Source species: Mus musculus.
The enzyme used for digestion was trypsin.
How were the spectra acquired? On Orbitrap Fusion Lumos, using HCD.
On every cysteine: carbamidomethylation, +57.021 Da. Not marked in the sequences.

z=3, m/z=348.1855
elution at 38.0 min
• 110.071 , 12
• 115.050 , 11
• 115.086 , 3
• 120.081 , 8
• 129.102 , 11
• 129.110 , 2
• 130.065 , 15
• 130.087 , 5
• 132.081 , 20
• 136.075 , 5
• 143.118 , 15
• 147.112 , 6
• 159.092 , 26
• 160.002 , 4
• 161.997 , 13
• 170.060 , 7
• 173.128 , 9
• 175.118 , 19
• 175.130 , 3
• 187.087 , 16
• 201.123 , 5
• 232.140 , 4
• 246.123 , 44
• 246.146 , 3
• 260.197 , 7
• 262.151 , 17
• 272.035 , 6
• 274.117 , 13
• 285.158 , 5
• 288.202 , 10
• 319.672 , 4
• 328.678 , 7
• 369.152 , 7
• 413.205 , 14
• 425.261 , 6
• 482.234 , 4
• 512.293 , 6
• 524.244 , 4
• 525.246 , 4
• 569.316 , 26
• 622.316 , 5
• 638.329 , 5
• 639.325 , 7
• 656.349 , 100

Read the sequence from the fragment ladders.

For the precursor at m/z 348.1855 in charge state 3+, the neutral mass is 1041.535 Da.

Here is the y series, read from the C-terminus and starting from water plus a proton (19.018):
y1 175.118: +156.100 = R
y2 288.202: +113.084 = L/I
y3 425.261: +137.059 = H
y4 512.293: +87.032 = S
y5 569.316: +57.023 = G
y6 656.349: +87.033 = S
Whole peptide (MH+) minus the last y ion: 386.19 = an unresolved gap

From these steps alone: [386.19]SGSHLR. L is written for L/I.

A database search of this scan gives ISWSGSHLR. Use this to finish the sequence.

ISW accounts for the 386.19 gap (calc. 386.195).
Total: 1041.536 Da calculated, 1041.535 Da from the precursor.

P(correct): 99%
What each peak is: [(110.071, "imm H"), (159.092, "imm W"), (173.128, "a2"), (175.118, "y1"), (201.123, "b2"), (246.123, "int SW-28"), (274.117, "int SW"), (285.158, "y5^2+"), (288.202, "y2"), (319.672, "y6-18^2+"), (328.678, "y6^2+"), (369.152, "int SGSH"), (413.205, "y7-17^2+"), (425.261, "y3"), (512.293, "y4"), (569.316, "y5"), (638.329, "y6-18"), (639.325, "y6-17"), (656.349, "y6")]